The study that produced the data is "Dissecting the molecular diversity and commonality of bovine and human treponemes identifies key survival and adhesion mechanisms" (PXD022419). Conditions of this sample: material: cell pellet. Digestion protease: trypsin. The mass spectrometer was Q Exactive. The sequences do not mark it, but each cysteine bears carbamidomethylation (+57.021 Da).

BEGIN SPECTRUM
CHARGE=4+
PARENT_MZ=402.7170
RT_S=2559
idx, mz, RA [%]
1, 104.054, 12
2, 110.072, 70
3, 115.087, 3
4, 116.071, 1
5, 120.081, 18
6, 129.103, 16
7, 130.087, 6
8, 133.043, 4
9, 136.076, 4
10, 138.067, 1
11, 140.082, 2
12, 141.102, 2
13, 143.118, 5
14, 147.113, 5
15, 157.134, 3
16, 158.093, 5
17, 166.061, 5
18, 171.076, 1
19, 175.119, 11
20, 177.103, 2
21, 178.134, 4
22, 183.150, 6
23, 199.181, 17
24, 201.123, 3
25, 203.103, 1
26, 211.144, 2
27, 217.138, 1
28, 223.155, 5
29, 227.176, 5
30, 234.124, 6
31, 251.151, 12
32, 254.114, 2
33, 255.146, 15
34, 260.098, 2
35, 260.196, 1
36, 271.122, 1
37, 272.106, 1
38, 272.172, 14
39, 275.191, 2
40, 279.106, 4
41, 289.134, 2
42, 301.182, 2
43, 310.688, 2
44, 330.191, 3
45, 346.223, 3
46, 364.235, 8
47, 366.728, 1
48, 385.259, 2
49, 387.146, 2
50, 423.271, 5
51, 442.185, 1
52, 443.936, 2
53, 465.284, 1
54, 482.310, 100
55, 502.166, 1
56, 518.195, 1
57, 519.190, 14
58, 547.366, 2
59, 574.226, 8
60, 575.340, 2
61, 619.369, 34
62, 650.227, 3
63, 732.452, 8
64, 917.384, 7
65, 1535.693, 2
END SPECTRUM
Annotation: 175.119 (y1 +R), 272.172 (y2 +P), 385.259 (y3 +L), 482.310 (y4 +P), 619.369 (y5 +H), 732.452 (y6 +L), 366.728 (y6++), 423.271 (y7++ +I), 289.134 (b2 +CK), 519.190 (b4 +DD), 260.098 (b4++), 650.227 (b5 +M), 158.093 (y1-NH3), 255.146 (y2-NH3), 465.284 (y4-NH3), 271.122 (b2-H2O), 272.106 (b2-NH3), 502.166 (b4-NH3), 133.043 (a1), 183.150 (internal-PL-CO), 199.181 (internal-II-CO), 211.144 (internal-PL), 223.155 (internal-LH-CO), 227.176 (internal-II), 251.151 (internal-LH), 364.235 (internal-ILH), 104.054 (immonium M), 110.072 (immonium H)
First choice: CKDDMIILHPLPR [very high]
Modifications: only the fixed ones
Monoisotopic mass: 1606.8324 Da
Mass error: +4.1 ppm
Matched intensity: 73%
Bond coverage: 10 of 12
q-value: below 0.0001
Source protein: Aspartate carbamoyltransferase (pyrB, A0AA87TH95)
Order not fixed by the main ion series: C1-K2